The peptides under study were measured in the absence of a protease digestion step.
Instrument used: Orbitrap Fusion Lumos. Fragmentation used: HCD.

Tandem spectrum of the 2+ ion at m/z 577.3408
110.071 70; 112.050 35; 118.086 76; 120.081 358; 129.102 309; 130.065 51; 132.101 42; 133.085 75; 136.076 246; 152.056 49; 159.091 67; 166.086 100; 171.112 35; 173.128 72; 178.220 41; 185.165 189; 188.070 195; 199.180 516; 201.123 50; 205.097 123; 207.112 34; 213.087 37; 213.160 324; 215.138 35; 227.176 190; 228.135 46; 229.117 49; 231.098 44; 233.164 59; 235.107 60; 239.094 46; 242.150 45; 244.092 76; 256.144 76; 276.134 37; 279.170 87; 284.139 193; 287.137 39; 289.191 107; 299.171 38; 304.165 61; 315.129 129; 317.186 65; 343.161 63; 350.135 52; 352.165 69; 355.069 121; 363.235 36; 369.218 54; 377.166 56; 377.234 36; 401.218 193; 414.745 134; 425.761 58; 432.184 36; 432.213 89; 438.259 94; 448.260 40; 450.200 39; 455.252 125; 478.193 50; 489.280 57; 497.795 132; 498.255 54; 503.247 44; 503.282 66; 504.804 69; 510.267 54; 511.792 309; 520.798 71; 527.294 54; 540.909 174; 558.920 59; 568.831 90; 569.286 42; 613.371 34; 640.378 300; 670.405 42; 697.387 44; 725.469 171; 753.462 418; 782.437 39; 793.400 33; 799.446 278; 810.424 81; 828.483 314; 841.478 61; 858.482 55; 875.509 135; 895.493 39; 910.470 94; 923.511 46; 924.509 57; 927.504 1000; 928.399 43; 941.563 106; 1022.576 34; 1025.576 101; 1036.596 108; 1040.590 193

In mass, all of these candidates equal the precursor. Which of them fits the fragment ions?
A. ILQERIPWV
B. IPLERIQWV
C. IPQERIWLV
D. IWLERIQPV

Answer: A
Totals of matched b and y ions: 14 for A, 6 for B, 6 for C and 5 for D.

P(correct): 0.99
Interpreted peaks:
mz,ion
118.09,y1
159.09,immonium W
199.18,a2
227.18,b2
304.17,y2
377.23,b6^2
401.22,y3
425.76,b7^2
455.25,y7-H2O^2
511.79,y8-H2O^2
520.80,y8^2
527.29,internal LQER
568.83,precursor-NH3^2
640.38,b5
670.41,y5
725.47,a6
753.46,b6
799.45,y6
910.47,y7-NH3
927.50,y7
1022.58,y8-H2O
1036.60,b8
1040.59,y8